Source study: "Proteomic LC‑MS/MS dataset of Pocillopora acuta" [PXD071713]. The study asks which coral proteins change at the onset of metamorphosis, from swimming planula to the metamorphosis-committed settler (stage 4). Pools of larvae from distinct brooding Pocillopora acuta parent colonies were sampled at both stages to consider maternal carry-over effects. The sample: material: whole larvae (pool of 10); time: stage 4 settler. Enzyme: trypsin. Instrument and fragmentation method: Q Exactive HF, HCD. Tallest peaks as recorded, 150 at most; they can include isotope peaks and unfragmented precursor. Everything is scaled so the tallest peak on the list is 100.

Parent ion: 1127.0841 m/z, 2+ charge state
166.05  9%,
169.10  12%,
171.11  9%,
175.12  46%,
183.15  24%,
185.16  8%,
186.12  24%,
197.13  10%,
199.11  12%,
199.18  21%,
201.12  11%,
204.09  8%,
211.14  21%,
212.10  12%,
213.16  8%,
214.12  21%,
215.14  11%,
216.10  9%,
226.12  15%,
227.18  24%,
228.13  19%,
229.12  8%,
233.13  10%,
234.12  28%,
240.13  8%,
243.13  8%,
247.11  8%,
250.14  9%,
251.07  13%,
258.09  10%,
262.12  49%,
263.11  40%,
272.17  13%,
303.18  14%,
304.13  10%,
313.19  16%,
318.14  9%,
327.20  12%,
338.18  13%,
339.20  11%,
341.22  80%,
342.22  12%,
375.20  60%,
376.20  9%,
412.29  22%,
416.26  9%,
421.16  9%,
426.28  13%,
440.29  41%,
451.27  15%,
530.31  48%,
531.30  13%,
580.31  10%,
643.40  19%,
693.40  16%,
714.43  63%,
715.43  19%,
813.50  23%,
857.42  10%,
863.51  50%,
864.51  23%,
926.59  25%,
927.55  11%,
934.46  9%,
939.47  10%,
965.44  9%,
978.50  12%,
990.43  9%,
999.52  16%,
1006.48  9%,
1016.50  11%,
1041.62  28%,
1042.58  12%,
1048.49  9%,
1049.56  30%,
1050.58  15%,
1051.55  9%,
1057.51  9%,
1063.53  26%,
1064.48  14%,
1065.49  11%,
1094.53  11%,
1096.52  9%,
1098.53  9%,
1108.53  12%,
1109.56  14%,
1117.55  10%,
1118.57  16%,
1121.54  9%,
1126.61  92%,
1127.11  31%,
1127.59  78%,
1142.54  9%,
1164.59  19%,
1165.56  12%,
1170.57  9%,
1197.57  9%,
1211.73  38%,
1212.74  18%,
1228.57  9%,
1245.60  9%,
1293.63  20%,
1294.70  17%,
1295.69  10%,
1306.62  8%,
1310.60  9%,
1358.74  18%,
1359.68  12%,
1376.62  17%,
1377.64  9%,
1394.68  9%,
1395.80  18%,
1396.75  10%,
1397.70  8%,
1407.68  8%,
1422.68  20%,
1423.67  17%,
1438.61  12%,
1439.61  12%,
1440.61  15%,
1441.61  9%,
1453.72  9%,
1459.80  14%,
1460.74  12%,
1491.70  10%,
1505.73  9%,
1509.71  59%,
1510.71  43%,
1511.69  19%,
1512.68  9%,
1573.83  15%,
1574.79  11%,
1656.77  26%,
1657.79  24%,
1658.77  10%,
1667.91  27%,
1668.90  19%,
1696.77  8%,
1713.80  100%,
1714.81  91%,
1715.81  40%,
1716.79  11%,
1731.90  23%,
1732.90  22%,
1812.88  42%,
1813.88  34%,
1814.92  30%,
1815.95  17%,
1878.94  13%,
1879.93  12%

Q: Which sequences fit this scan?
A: NFLFGTNTM[Oxidation]GLDLVAINIQR [99%]

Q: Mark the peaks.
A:
175.12 y1
234.12 a2
262.12 b2
303.18 y2
375.20 b3
376.20 b3 iso1
416.26 y3
530.31 y4
643.40 y5
714.43 y6
715.43 y6 iso1
813.50 y7
926.59 y8
1041.62 y9
1118.57 prec-NH3++
1211.73 y11
1212.74 y11 iso1
1310.60 b12-NH3
1358.74 y12
1395.80 y13-CH4SO
1422.68 b13-H2O
1423.67 b13-H2O iso1
1459.80 y13
1573.83 y14
1667.91 y16-CH4SO
1668.90 y16-CH4SO iso1
1731.90 y16
1732.90 y16 iso1
1878.94 y17
1879.93 y17 iso1
Probably mixed in: LINVVGFSEEDADGILEIYR, charge 2, m/z 1126.58; its peaks: b2 227.18, y2 338.18, b3 341.22, b4 440.29, y4 580.31, y5 693.40, y7 863.51, y9 1049.56, y10 1164.59, y11 1293.63, y13 1509.71, y14 1656.77, y15 1713.80, y16 1812.88